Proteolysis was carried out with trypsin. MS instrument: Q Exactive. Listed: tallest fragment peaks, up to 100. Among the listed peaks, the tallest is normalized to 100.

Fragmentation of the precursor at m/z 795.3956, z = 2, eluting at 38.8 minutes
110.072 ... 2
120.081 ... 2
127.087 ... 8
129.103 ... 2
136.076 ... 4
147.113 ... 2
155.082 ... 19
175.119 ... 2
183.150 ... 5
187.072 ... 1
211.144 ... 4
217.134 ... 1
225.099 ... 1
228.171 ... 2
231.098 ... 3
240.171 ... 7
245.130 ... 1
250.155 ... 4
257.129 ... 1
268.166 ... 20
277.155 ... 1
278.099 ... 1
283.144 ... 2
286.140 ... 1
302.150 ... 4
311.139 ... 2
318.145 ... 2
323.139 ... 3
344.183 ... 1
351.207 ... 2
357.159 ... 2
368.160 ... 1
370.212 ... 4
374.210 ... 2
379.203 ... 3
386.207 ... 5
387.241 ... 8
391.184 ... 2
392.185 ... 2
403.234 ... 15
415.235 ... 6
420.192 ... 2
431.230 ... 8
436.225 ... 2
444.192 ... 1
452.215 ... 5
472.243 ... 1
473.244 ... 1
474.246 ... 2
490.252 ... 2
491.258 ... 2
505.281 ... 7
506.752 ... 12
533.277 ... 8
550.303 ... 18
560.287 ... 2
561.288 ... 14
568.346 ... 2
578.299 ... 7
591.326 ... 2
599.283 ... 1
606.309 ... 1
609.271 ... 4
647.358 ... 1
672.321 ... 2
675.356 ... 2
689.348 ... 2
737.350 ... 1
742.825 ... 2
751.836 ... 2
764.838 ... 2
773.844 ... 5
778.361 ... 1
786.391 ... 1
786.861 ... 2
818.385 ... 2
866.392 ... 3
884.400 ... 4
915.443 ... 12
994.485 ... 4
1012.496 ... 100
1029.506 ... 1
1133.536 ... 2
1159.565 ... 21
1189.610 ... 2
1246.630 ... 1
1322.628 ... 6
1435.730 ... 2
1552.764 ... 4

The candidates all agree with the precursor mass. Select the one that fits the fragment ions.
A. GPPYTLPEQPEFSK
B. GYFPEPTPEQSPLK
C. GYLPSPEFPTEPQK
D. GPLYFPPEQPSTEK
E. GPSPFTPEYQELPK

D, i.e. GPLYFPPEQPSTEK. Compare the matched b and y ions: 3 for A, 2 for B, 3 for C, 15 for D and 3 for E.

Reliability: 0.99
Matched peaks:
120.081: F immonium
127.087: a2
129.103: y1-H2O
136.076: Y immonium
147.113: y1
155.082: b2
183.150: internal PL-CO
211.144: internal PL
217.134: internal FP-CO
231.098: internal TE
240.171: a3
245.130: internal FP
250.155: b3-H2O
268.166: b3
277.155: internal LY
283.144: internal YF-CO
286.140: internal PST
311.139: internal YF
374.210: internal PLY
403.234: a4
431.230: b4
452.215: internal PPEQ
506.752: y9²⁺
550.303: a5
560.287: b5-H2O
561.288: y5
578.299: b5
647.358: a6
672.321: y6-NH3
675.356: b6
689.348: y6
786.391: p-H2O²⁺
818.385: y7
915.443: y8
994.485: y9-H2O
1012.496: y9
1029.506: b9
1159.565: y10
1322.628: y11